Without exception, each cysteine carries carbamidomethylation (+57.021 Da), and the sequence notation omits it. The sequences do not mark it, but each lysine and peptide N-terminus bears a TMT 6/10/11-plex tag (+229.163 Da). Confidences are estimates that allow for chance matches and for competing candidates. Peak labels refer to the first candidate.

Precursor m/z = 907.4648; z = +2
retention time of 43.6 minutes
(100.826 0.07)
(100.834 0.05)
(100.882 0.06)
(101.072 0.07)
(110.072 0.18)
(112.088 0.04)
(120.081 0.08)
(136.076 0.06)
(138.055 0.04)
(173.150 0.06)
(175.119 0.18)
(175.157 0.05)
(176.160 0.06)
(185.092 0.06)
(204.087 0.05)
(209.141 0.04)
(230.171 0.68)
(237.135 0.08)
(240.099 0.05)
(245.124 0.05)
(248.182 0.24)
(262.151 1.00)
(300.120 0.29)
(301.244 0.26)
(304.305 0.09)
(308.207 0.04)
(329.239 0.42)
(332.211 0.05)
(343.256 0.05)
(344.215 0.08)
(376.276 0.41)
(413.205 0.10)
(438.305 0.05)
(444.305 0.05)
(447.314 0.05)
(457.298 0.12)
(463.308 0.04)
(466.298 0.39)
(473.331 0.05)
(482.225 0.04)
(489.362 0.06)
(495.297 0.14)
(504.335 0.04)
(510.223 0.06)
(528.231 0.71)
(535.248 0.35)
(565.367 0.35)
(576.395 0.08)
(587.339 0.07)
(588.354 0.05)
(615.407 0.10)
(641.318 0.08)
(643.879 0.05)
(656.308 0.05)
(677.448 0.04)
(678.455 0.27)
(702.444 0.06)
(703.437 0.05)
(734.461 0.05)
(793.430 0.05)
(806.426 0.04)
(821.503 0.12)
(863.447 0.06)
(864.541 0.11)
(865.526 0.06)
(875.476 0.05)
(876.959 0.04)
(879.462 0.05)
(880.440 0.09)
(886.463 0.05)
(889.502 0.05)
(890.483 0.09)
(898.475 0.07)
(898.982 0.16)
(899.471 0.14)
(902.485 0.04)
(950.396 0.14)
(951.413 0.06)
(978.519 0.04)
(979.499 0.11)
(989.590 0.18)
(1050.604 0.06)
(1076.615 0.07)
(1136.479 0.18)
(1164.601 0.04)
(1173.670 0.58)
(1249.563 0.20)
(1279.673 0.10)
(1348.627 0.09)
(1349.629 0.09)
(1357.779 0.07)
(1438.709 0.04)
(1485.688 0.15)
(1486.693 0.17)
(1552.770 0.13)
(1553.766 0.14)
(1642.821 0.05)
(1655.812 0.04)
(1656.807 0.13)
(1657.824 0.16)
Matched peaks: 175.119 y1 +R | 262.151 y2 +S | 535.248 y5 +SAD | 950.396 y8 +WND | 1136.479 y9 +W | 1249.563 y10 +L | 1348.627 y11 +V | 1485.688 y12 +H | 329.239 b1 +V | 466.298 b2 +H | 565.367 b3 +V | 678.455 b4 +L | 1050.604 b6 +WW | 1279.673 b8 +ND | 1552.770 b11 +SAD | 245.124 y2-NH3 | 301.244 a1 | 438.305 a2 | 110.072 imm. H | 112.088 imm. R-NH3 | 230.171 tag ion | 1349.629 y11 isotope | 1486.693 y12 isotope | 1553.766 b11 isotope
Sequence: VHVLWWNDSADSR, firm
Modifications: only the fixed ones; Chemical formula: C79[13C]4H121N22[15N]O23; Share of listed intensity explained: 44%; Order taken from the database: N7-D8, S9-D11

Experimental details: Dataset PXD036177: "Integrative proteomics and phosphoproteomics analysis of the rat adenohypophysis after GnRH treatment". The material is from Rattus norvegicus. The protease used was trypsin. The mass spectrometer used was Q Exactive HF, with HCD as the fragmentation method.